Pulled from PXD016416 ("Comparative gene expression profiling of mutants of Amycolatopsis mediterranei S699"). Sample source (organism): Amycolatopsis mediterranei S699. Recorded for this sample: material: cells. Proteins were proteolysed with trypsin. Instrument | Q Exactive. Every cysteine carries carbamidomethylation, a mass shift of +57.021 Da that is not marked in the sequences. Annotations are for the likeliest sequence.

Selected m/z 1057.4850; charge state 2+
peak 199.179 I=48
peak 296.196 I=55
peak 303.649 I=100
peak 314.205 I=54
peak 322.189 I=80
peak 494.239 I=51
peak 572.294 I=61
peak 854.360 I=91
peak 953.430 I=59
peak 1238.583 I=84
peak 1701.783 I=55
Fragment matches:
y2 322.189
y4 494.239
y8 854.360
y9 953.430
y12 1238.583
a2 199.179
a3 314.205
Best hit: LLDGGGDFTGEVVSSADGDFR
Confidence in the match: highly likely
Mods: none
Calculated mass: 2112.9600 Da
Explained intensity: 63%
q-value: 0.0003
Protein: DUF1416 domain-containing protein (RAM_46230, A0A9R0UE84)
Location: 45-65
Species: Amycolatopsis mediterranei